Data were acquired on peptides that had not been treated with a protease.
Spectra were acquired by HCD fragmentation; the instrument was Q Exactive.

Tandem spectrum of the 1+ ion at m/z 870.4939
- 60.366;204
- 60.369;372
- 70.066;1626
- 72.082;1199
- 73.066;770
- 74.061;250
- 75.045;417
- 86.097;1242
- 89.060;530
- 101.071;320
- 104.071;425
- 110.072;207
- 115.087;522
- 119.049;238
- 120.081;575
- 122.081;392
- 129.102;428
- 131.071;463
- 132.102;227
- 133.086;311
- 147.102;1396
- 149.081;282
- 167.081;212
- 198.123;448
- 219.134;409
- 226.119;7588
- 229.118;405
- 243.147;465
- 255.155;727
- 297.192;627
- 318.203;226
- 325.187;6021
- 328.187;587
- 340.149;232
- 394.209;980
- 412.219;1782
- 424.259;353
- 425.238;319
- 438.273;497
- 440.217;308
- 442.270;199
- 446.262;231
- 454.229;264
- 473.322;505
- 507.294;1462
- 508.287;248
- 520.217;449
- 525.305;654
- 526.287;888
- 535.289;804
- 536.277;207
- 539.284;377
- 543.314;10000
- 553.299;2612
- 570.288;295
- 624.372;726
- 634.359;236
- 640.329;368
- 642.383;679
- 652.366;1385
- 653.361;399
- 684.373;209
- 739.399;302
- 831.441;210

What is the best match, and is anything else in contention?
LDVPQVSL
Posterior probability: 0.99

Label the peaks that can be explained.
543.314 y5; 226.119 int(PQ); 325.187 int(VPQ); 553.299 b5; 412.219 int(PQVS); 70.066 imm. P; 652.366 b6; 86.097 imm. L/I; 72.082 imm. V; 526.287 y5-NH3; 535.289 b5-H2O; 624.372 y6-H2O; 642.383 y6; 525.305 y5-H2O; 328.187 b3; 198.123 int(PQ-CO); 219.134 y2; 229.118 b2; 424.259 int(VPQV); 101.071 imm. Q; 425.238 b4; 440.217 int(DVPQ); 739.399 b7; 634.359 b6-H2O; 446.262 y4; 132.102 y1; 318.203 y3; 536.277 b5-NH3

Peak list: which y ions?
y1, y2, y3, y4, y5 and y6.

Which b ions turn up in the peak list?
b2, b3, b4, b5, b6 and b7.

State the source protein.
Eukaryotic initiation factor 4A-III (EIF4A3, P38919), residues 341 to 348.

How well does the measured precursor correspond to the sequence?
The error is +0.9 ppm relative to the theoretical m/z of 870.4931.